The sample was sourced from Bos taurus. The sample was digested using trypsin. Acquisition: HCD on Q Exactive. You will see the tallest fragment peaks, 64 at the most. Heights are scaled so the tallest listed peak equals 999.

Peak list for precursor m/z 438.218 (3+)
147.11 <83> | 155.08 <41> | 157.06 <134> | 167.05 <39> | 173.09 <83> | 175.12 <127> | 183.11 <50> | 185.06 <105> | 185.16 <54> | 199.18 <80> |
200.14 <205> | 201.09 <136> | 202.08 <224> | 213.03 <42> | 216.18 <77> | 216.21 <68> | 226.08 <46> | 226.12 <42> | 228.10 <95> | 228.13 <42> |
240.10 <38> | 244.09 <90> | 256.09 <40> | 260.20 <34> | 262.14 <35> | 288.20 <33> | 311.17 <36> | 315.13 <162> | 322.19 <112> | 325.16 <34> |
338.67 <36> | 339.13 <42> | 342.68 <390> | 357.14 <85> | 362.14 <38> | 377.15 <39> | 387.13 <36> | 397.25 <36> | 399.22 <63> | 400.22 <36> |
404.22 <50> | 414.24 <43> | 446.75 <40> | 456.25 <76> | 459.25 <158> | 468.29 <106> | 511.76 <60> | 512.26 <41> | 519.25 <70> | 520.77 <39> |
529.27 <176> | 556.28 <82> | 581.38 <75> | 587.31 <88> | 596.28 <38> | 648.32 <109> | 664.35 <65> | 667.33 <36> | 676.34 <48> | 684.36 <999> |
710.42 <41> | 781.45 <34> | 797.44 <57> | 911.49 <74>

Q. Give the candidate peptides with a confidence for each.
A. {"SNAENLPQHFR": "99%"}

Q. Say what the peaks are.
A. 173.09 int(AE-CO); 175.12 y1; 185.06 b2-NH3; 200.14 int(NL-CO); 201.09 int(AE); 202.08 b2; 226.08 int(EN-H2O); 226.12 int(PQ); 228.13 int(NL); 244.09 int(EN); 256.09 b3-NH3; 315.13 int(NAE); 322.19 y2; 342.68 y5²⁺; 399.22 y6²⁺; 456.25 y7²⁺; 459.25 y3; 511.76 y8-H2O²⁺; 512.26 y8-NH3²⁺; 520.77 y8²⁺; 556.28 y9²⁺; 587.31 y4; 667.33 y5-NH3; 684.36 y5; 797.44 y6; 911.49 y7
Apparently also in the isolation window: EQM[Oxidation]EAEIAHLK/3 at m/z 438.88, with 147.11 y1; 260.20 y2; 397.25 y3; 468.29 y4; 581.38 y5; 710.42 y6; 781.45 y7